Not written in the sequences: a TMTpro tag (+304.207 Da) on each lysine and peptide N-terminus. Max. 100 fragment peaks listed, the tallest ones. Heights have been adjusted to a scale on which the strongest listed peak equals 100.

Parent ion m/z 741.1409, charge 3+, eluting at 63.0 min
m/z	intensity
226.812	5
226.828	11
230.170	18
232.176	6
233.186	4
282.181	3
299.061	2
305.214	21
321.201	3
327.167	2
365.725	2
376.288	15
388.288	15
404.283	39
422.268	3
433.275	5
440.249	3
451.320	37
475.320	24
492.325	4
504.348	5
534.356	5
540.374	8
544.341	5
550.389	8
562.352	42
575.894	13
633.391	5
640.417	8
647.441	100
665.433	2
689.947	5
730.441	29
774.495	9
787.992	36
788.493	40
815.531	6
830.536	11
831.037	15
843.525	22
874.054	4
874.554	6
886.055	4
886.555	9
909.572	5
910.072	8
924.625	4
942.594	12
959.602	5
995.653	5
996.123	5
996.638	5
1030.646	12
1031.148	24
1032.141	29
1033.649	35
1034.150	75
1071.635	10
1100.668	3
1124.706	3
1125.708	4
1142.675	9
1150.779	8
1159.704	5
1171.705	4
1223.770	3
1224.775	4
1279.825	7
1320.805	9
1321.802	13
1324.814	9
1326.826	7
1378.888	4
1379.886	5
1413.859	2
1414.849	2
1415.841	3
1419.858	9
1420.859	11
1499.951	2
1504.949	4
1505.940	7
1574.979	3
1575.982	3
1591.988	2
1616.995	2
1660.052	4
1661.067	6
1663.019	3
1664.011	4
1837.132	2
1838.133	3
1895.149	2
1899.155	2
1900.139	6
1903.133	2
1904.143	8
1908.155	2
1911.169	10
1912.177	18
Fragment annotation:
internal PAI: 282.181
intact tag: 305.214
internal ASPA: 327.167
a1: 376.288
b1: 404.283
y1: 451.320
b2: 475.320
internal AK: 504.348
a3: 534.356
y4(2+): 540.374
b3-H2O: 544.341
y2: 550.389
b3: 562.352
y5(2+): 575.894
internal EAK: 633.391
y6(2+): 640.417
y3: 647.441
y7(2+): 689.947
b5: 730.441
b10(2+): 787.992
b10(2+) M+1: 788.493
a6: 815.531
y10(2+): 830.536
y10(2+) M+1: 831.037
b6: 843.525
y11(2+): 874.054
y11(2+) M+1: 874.554
b12(2+): 886.055
y12(2+): 909.572
y12(2+) M+1: 910.072
b7: 942.594
b8: 1071.635
b9: 1142.675
y5: 1150.779
y6: 1279.825
y7: 1378.888
y7 M+1: 1379.886
b10: 1574.979
b10 M+1: 1575.982
y10: 1660.052
y10 M+1: 1661.067
Best hit: VASPAIVEAKPVK
Assignment confidence: very strong, 99%
Could also be: none in contention
Backbone bonds with an ion: 11 of 12; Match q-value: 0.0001; Measured neutral mass: 2220.401 Da; Residues whose order the peaks leave open: P4-A5

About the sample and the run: Proteolysis was carried out with trypsin. Note that the instrument was Orbitrap Fusion Lumos.